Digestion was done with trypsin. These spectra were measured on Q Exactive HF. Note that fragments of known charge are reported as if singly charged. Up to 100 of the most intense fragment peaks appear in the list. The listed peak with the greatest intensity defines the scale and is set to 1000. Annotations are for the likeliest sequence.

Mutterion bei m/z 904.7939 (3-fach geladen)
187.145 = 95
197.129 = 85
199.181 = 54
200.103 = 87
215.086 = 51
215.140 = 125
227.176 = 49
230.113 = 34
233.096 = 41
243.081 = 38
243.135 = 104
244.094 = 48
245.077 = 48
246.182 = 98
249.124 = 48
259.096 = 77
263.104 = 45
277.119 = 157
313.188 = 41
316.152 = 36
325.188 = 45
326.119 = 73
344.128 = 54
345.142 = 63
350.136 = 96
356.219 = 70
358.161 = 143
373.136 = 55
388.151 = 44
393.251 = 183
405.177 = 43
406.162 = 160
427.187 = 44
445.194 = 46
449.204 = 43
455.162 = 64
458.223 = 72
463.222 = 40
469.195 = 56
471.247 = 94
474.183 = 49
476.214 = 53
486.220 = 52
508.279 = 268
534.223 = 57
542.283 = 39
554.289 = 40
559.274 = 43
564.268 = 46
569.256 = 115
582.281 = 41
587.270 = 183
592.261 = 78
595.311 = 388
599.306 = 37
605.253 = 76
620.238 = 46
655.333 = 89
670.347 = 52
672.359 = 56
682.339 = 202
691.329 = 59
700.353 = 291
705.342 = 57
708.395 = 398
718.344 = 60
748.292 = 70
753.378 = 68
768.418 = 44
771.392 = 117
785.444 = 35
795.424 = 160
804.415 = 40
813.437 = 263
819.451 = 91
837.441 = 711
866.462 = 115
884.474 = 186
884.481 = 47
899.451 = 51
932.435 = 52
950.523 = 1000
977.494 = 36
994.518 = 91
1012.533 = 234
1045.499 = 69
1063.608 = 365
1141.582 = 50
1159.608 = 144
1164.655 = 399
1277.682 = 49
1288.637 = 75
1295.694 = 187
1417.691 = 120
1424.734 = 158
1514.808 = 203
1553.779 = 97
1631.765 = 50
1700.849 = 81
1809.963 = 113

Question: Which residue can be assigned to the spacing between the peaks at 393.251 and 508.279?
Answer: The gap equals 115.028 and corresponds to aspartate (D), which has a residue mass of 115.027.

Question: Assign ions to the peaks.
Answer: 246.182 [y2], 393.251 [y3], 197.129 [y3²⁺], 508.279 [y4], 595.311 [y5], 708.395 [y6], 837.441 [y7], 950.523 [y8], 1063.608 [y9], 1164.655 [y10], 1295.694 [y11], 1424.734 [y12], 1553.779 [y13], 1700.849 [y14], 215.140 [b2], 458.223 [b4], 587.270 [b5], 700.353 [b6], 813.437 [b7], 884.474 [b8], 1012.533 [b9], 1159.608 [b10], 1288.637 [b11], 1417.691 [b12], 1277.682 [y11-H2O], 325.188 [b3-H2O], 569.256 [b5-H2O], 682.339 [b6-H2O], 795.424 [b7-H2O], 866.462 [b8-H2O], 994.518 [b9-H2O], 1141.582 [b10-H2O], 1631.765 [b14-H2O], 187.145 [a2], 559.274 [a5], 672.359 [a6], 785.444 [a7], 199.181 [internal LL-CO], 200.103 [internal AQ], 215.086 [internal MT-H2O], 227.176 [internal LL], 230.113 [internal TQ], 233.096 [internal MT], 243.135 [internal EL], 244.094 [internal QD], 245.077 [internal DE], 249.124 [internal FE-CO], 263.104 [internal DF], 277.119 [internal FE], 313.188 [internal LAQ], 316.152 [internal LSD], 345.142 [internal TQD], 350.136 [internal SDF], 356.219 [internal ELL], 358.161 [internal DEL], 373.136 [internal QDE], 388.151 [internal FEE-H2O], 405.177 [internal QFE], 406.162 [internal FEE], 445.194 [internal ELSD], 449.204 [internal SDFV], 463.222 [internal LSDF], 471.247 [internal DELL], 474.183 [internal TQDE], 476.214 [internal AQFE], 486.220 [internal QDEL], 534.223 [internal QFEE]

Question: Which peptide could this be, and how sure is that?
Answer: LTQDELLAQFEEMTLIELSDFVK
P(correct): 99%

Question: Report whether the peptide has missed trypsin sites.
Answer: The peptide contains none.

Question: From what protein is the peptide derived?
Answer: Large ribosomal subunit protein bL12 (rplL, A0ABY3Z4W8), residues 4 to 26.

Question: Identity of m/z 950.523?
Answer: Peak at m/z 950.523, assigned y8: the last 8 residues (IELSDFVK), charge 1+.